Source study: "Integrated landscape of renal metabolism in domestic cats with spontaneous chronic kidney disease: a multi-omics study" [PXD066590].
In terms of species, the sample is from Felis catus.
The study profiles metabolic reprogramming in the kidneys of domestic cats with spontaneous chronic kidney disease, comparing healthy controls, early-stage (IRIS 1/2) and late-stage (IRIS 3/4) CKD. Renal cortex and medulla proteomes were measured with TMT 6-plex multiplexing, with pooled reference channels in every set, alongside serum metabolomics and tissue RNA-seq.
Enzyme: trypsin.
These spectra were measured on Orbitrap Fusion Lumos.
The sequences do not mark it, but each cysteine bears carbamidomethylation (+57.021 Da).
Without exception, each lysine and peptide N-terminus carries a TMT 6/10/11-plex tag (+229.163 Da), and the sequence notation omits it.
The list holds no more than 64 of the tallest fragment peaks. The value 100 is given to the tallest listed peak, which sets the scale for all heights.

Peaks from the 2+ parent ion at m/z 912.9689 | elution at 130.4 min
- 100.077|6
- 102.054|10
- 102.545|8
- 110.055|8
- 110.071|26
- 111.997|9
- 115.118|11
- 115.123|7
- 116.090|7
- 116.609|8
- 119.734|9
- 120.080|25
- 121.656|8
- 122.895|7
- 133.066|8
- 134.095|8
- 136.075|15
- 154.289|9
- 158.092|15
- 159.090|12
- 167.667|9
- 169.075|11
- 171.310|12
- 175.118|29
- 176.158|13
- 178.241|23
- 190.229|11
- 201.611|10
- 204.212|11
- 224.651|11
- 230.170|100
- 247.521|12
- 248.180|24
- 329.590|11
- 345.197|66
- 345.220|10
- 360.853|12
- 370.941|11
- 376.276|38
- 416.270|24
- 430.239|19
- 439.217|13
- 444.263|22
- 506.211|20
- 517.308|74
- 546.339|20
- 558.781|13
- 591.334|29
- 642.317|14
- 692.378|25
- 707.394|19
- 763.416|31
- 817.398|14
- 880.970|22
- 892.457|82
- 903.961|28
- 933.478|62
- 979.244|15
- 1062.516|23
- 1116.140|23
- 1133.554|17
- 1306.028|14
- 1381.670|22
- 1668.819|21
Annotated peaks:
- Imm-E, 102.054
- Imm-F, 120.080
- y1-NH3, 158.092
- y1, 175.118
- cleaved tag, 230.170
- b1, 345.197
- y3, 345.220
- a2, 416.270
- b2, 444.263
- y5, 517.308
- b3, 591.334
- b4, 692.378
- b5, 763.416
- b6, 892.457
- prec-H2O(2+), 903.961
- y9, 933.478
- y10, 1062.516
- y11, 1133.554
- y13, 1381.670
Leading candidate: DVFTAEPGFDATLGR
Confidence: 99%
PTMs: only the fixed ones
Precursor mass error: -1.3 ppm
Explained intensity: 53%
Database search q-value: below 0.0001
Species: Felis catus
Precursor neutral mass: 1823.923 Da